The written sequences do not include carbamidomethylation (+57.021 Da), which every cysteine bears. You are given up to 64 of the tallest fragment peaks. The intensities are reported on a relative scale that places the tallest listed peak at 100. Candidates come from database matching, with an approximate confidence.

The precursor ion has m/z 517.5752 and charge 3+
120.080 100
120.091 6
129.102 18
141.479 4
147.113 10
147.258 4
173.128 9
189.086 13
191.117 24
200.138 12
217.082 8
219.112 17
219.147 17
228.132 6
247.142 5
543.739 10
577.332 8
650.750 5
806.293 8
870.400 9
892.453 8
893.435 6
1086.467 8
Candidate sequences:
1) FAFVTDGPHDMWK: probable, 90%
Formula: C73H99N17O19S; Monoisotopic mass: 1549.7024 Da; Explained intensity: 76%; Bonds covered: 4 of 12; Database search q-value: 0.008; Residues the ladder does not order: F1-A2, F3-V4, T5-D6, G7-W12
Annotation: 120.08: immonium F, 129.10: y1-H2O, 147.11: y1, 189.09: internal-TD-CO, 191.12: a2, 217.08: internal-TD, 219.11: b2, 219.15: internal-FV-CO, 247.14: internal-FV, 543.74: y9^2+, 870.40: y7, 1086.47: y9

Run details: The sample was obtained from Caenorhabditis elegans. The sample: material: embryos; treatment: heat stress (26 °C); extract: GFP-Trap immunoprecipitation. The proteins underwent trypsin digestion. Setup: Orbitrap Exploris 480, HCD.